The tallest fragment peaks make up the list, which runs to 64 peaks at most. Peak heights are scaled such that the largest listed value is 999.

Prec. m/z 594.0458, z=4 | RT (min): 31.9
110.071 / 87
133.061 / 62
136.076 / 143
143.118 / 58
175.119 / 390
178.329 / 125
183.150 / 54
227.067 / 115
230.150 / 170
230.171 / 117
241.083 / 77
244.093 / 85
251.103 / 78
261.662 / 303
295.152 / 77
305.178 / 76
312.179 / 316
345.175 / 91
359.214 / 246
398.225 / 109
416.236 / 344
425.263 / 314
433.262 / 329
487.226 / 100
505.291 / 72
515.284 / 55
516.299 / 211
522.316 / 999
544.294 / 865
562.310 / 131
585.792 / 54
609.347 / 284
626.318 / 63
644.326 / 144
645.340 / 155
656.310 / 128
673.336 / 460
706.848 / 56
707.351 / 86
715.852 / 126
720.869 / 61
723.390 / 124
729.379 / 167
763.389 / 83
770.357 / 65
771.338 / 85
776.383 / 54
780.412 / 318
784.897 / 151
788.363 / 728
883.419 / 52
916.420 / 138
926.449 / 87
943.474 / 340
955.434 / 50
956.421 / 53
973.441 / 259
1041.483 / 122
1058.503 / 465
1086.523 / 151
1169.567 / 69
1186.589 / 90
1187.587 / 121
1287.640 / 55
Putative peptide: EGQEDQGLTK[+229.1629]DYGNSPLHR, secure
Formula: C97[13C]4H158N29[15N]O36 | Theoretical neutral mass: 2372.1560 Da | Backbone bonds with an ion: 9 of 18 | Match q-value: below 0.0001 | Taxon: Homo sapiens | Order taken from the database: E1-K10
Explained peaks:
110.071 / 87 "imm. H"
133.061 / 62 "?"
136.076 / 143 "imm. Y"
143.118 / 58 "?"
175.119 / 390 "y1"
178.329 / 125 "?"
183.150 / 54 "?"
227.067 / 115 "?"
230.150 / 170 "?"
230.171 / 117 "cleaved tag"
241.083 / 77 "?"
244.093 / 85 "int. DQ"
251.103 / 78 "?"
261.662 / 303 "y4(2+)"
295.152 / 77 "y2-NH3"
305.178 / 76 "y5(2+)"
312.179 / 316 "y2"
345.175 / 91 "?"
359.214 / 246 "?"
398.225 / 109 "?"
416.236 / 344 "?"
425.263 / 314 "y3"
433.262 / 329 "?"
487.226 / 100 "?"
505.291 / 72 "y4-NH3"
515.284 / 55 "?"
516.299 / 211 "?"
522.316 / 999 "y4"
544.294 / 865 "?"
562.310 / 131 "?"
585.792 / 54 "?"
609.347 / 284 "y5"
626.318 / 63 "?"
644.326 / 144 "?"
645.340 / 155 "?"
656.310 / 128 "?"
673.336 / 460 "?"
706.848 / 56 "b11-H2O(2+)"
707.351 / 86 "b11-H2O(2+) isotope"
715.852 / 126 "b11(2+)"
720.869 / 61 "?"
723.390 / 124 "y6"
729.379 / 167 "?"
763.389 / 83 "y7-NH3"
770.357 / 65 "?"
771.338 / 85 "?"
776.383 / 54 "?"
780.412 / 318 "y7"
784.897 / 151 "?"
788.363 / 728 "?"
883.419 / 52 "?"
916.420 / 138 "?"
926.449 / 87 "?"
943.474 / 340 "y8"
955.434 / 50 "?"
956.421 / 53 "?"
973.441 / 259 "?"
1041.483 / 122 "y9-NH3"
1058.503 / 465 "y9"
1086.523 / 151 "?"
1169.567 / 69 "?"
1186.589 / 90 "?"
1187.587 / 121 "?"
1287.640 / 55 "?"

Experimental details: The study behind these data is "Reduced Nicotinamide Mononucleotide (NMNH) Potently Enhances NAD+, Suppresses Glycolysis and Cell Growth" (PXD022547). organism=Homo sapiens. Sample conditions: material: cultured cells. Digestion protease: trypsin. Instrument: Orbitrap Fusion Lumos; fragmentation: HCD.